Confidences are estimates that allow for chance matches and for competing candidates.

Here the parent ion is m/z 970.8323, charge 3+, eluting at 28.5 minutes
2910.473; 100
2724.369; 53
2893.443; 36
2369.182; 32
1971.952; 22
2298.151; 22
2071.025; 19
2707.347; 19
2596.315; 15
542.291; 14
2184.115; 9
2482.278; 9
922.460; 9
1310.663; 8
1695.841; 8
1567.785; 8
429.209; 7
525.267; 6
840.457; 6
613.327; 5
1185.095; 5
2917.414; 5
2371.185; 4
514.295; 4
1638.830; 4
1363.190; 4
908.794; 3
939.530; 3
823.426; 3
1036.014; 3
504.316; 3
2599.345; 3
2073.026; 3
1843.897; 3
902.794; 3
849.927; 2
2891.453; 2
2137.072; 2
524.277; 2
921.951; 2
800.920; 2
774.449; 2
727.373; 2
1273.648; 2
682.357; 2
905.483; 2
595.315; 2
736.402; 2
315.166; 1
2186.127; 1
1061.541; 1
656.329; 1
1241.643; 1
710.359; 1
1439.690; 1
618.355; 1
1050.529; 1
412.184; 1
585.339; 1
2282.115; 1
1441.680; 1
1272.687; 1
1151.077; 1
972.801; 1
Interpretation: SVQNLANLVEFGAKEPYM[Oxidation]EGVNPFIK (prob. 0.99)
Mods: oxidation on M18
Error: +4.0 ppm
Explained intensity: 83%
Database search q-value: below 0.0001
Taxon: Mus musculus
Neutral mass: 2909.475 Da
Assignments: 315.166 b3; 412.184 b4-NH3; 429.209 b4; 504.316 y4; 514.295 a5; 524.277 b5-H2O; 525.267 b5-NH3; 542.291 b5; 585.339 a6; 595.315 b6-H2O; 613.327 b6; 618.355 y5; 727.373 b7; 736.402 b14^2; 774.449 y7; 800.920 b15^2; 823.426 b8-NH3; 840.457 b8; 908.794 y24^3; 921.951 y16^2; 922.460 b17-NH3^2; 939.530 b9; 1036.014 y18^2; 1050.529 y9; 1185.095 y21^2; 1241.643 y22^2; 1439.690 y12; 1567.785 y13; 1638.830 y14; 1695.841 y15; 1971.952 y17; 2071.025 y18; 2073.026 b19-CH4SO; 2184.115 y19; 2298.151 y20; 2369.182 y21; 2482.278 y22; 2596.315 y23; 2707.347 y24-NH3; 2724.369 y24; 2910.473 precursor

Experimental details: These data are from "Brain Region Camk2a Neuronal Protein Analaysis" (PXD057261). The sample analysed here came from Mus musculus. Sample conditions: extract: BONCAT-labelled protein enrichment (DBCO beads). Protein digestion was performed with trypsin. Mass spectrometer used: timsTOF Pro.